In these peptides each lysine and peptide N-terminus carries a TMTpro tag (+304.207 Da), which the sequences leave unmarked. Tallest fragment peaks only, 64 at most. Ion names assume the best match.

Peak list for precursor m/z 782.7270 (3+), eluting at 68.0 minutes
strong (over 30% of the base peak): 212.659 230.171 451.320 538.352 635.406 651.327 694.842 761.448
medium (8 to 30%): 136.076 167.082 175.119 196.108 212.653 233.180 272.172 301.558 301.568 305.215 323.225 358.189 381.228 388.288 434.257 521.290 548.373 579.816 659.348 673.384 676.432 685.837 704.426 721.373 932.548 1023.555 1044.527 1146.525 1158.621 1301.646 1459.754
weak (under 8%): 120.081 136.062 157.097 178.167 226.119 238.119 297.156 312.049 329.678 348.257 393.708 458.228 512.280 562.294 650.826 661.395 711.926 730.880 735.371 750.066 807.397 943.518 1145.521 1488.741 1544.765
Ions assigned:
651.327	b9++
451.320	y1
635.406	y3
761.448	y5-H3PO4
538.352	y2
694.842	b10++
685.837	b10-H2O++
1301.646	b9
381.228	y5-H3PO4++
305.215	tag ion
136.076	imm Y
704.426	y4-H3PO4
1023.555	b7
807.397	b13-H3PO4++
661.395	b3
1544.765	b12
750.066	parent-H3PO4+++
512.280	b7++
735.371	b11-H2O++
120.081	imm F
157.097	int(VG)
Proposed sequence: RAETFGGYDSVGS(ph)PSK
Chance of being right: 0.98
Runners-up: none found
Modified residues: phosphorylation on S13; Formula: C87[13C]14H159N22[15N]4O35P; Matched intensity: 51%; Backbone bonds with an ion: 8 of 15; Taxon: Mus musculus; Precursor neutral mass: 2345.159 Da

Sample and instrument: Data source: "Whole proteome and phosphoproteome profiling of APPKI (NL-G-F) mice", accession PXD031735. The biological source of the sample is Mus musculus. Brain proteome and phosphoproteome of APP knock-in (NL-G-F) mice were profiled with TMT labelling and compared with wild type controls to understand molecular changes in amyloid pathology. Conditions of this sample: material: brain. Proteolysis was carried out with trypsin. Peptides were fragmented with HCD and the spectra were recorded on Q Exactive HF.